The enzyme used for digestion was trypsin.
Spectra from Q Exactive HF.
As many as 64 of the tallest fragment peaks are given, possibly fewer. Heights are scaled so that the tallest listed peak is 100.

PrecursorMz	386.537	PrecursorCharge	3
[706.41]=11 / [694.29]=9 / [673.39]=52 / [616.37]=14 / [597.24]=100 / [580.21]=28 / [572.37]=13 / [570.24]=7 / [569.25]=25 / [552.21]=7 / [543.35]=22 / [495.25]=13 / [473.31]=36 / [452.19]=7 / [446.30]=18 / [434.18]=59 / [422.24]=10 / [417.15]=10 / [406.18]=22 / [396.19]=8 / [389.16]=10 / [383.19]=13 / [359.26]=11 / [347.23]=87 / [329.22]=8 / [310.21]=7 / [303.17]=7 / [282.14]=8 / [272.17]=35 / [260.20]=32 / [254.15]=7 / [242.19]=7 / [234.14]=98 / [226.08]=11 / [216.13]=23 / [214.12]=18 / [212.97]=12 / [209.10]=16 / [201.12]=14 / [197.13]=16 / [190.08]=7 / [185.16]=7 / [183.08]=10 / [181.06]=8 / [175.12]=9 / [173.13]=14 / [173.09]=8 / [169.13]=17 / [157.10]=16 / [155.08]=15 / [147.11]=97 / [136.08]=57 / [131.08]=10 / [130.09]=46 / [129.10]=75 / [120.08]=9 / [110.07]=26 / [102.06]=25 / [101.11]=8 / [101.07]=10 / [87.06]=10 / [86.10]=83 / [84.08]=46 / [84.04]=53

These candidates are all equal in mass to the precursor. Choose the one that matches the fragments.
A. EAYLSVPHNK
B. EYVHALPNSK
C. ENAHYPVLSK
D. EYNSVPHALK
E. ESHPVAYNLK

The answer is ENAHYPVLSK, option C.

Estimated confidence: 0.99
Explained peaks:
imm(E-H2O)	84.04
imm(K-NH3)	84.08
imm(L/I)	86.10
imm(N)	87.06
imm(K)	101.11
a1+	102.06
imm(H)	110.07
y1-H2O+	129.10
y1-NH3+	130.09
imm(Y)	136.08
y1+	147.11
internal-PV-CO	169.13
internal-LS-CO	173.13
internal-PV	197.13
internal-LS	201.12
internal-AH	209.10
y2-H2O+	216.13
b2-H2O+	226.08
y2+	234.14
y5++	272.17
internal-PVL	310.21
y3-H2O+	329.22
y3+	347.23
b7++	406.18
y7++	422.24
b4-H2O+	434.18
y4+	446.30
b4+	452.19
y5+	543.35
b5-H2O+	597.24
b6-H2O+	694.29
y6+	706.41